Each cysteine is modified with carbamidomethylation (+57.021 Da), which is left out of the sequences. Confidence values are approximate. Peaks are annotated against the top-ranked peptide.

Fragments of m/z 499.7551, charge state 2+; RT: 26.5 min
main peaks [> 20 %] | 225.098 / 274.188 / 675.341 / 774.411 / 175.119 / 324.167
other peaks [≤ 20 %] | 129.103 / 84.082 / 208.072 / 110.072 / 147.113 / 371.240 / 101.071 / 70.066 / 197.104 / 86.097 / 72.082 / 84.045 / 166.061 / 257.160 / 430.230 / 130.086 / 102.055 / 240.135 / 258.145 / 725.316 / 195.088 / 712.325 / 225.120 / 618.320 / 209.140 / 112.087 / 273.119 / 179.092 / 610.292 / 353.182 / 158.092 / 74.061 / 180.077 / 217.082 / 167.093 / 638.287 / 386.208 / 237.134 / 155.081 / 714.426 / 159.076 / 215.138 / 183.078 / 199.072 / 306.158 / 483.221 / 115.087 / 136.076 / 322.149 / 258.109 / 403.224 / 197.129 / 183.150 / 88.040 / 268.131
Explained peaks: 175.119 (y1); 274.188 (y2); 618.320 (y6); 675.341 (y7); 774.411 (y8); 225.098 (b2); 324.167 (b3); 610.292 (b7); 725.316 (b8); 158.092 (y1-NH3); 257.160 (y2-NH3); 306.158 (b3-H2O); 197.104 (a2); 159.076 (internal SA); 209.140 (internal HV-CO); 237.134 (internal HV); 258.109 (internal AAD); 72.082 (imm V); 88.040 (imm D); 110.072 (imm H); 112.087 (imm R-NH3)
Peptide: SHVGSAADVR 99%
Molecular formula: C40H67N15O15; Theoretical neutral mass: 997.4941 Da; Mass error: +1.5 ppm; Matched intensity: 65%; Backbone bonds with an ion: 6 of 9; Protein's organism: Mus musculus; Observed mass: 997.496 Da; Order not fixed by the main ion series: S1-H2, S5-A7

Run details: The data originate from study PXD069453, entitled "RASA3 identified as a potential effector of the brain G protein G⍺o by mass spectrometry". In terms of species, the sample is from Mus musculus. Sample details: material: whole brain lysate immunoprecipitate; treatment: anti-Gαo IP, GDP; dose: 100 µM nucleotide; extract: gel plug in-gel tryptic digest. The protein sample was treated with trypsin for digestion. Mass spectrometer used: Q Exactive Plus.